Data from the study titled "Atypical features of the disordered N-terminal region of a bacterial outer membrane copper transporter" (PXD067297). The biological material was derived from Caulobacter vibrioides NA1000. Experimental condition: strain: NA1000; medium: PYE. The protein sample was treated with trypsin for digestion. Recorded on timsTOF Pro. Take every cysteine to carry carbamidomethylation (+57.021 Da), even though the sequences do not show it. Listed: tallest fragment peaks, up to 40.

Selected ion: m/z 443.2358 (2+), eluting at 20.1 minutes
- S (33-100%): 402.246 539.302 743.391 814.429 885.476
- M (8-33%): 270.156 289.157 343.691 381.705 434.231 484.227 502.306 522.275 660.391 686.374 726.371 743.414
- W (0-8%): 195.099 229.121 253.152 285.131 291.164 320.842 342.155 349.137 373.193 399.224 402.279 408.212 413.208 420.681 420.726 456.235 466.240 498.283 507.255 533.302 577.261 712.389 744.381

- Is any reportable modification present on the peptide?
  None.

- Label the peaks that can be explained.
  y2 (289.157), y3 (402.246), y4 (539.302), y4^2+ (270.156), y5 (686.374), y5^2+ (343.691), y6 (743.391), y7 (814.429), b5 (484.227), y4-NH3 (522.275), y6-NH3 (726.371), a5 (456.235), prec-H2O^2+ (434.231), internal FH (285.131), internal GFH (342.155)

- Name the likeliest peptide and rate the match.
  AAGFHLNR
Posterior probability: 0.99

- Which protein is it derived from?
  Phosphoserine phosphatase (CCNA_02182, A0A0H3C974), residues 185 to 192.

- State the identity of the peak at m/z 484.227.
  That's b5 at m/z 484.227, in other words the first 5 residues (AAGFH), charge 1+.

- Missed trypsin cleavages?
  No missed cleavages.